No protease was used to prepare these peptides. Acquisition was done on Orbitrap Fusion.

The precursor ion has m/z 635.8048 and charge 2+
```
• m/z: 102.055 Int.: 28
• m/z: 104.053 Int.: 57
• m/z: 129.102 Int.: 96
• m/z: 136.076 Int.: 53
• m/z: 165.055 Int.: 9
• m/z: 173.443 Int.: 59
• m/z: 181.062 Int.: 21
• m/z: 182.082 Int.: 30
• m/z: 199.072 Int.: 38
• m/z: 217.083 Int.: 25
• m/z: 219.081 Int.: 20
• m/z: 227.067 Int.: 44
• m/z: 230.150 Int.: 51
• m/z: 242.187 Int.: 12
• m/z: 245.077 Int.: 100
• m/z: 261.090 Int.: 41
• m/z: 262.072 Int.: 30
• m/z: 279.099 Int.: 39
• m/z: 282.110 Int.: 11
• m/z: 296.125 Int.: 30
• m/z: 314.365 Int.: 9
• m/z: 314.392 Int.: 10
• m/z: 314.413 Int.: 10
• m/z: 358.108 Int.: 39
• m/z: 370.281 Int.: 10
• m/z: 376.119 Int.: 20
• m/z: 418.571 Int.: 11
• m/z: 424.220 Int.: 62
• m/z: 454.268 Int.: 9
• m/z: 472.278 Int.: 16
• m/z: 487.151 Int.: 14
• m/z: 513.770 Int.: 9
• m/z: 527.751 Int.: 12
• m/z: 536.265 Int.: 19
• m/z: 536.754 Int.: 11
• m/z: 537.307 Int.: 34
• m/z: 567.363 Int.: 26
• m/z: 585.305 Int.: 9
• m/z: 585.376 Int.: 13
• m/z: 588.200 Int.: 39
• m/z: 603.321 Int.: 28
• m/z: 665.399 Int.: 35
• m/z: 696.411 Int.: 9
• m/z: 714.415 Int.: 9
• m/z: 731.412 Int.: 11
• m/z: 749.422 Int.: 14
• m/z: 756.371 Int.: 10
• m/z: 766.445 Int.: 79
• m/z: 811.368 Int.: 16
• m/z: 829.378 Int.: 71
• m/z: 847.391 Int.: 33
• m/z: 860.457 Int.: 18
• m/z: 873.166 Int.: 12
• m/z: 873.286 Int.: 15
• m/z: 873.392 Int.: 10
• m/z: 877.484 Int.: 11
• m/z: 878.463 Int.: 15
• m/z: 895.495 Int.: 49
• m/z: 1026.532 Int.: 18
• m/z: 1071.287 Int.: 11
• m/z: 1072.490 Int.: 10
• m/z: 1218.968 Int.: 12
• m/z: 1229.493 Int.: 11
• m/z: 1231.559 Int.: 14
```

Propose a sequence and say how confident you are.
EDMETKIKNY (prob. 99%)

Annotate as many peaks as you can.
m/z 102.055: a1
m/z 104.053: immonium M
m/z 136.076: immonium Y
m/z 182.082: y1
m/z 217.083: a2
m/z 227.067: b2-H2O
m/z 230.150: int(TK)
m/z 242.187: int(KI)
m/z 245.077: b2
m/z 261.090: int(ME)
m/z 279.099: y2-NH3
m/z 296.125: y2
m/z 358.108: b3-H2O
m/z 370.281: int(KIK)
m/z 376.119: b3
m/z 424.220: y3
m/z 472.278: int(ETKI)
m/z 487.151: b4-H2O
m/z 513.770: y8²⁺
m/z 536.265: b9-H2O²⁺
m/z 536.754: b9-NH3²⁺
m/z 537.307: y4
m/z 588.200: b5-H2O
m/z 665.399: y5
m/z 749.422: y6-NH3
m/z 766.445: y6
m/z 829.378: b7-H2O
m/z 847.391: b7
m/z 877.484: y7-H2O
m/z 878.463: y7-NH3
m/z 895.495: y7
m/z 1026.532: y8

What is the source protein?
Cytochrome c oxidase subunit 6B1 (COX6B1, P14854), residues 3 to 12.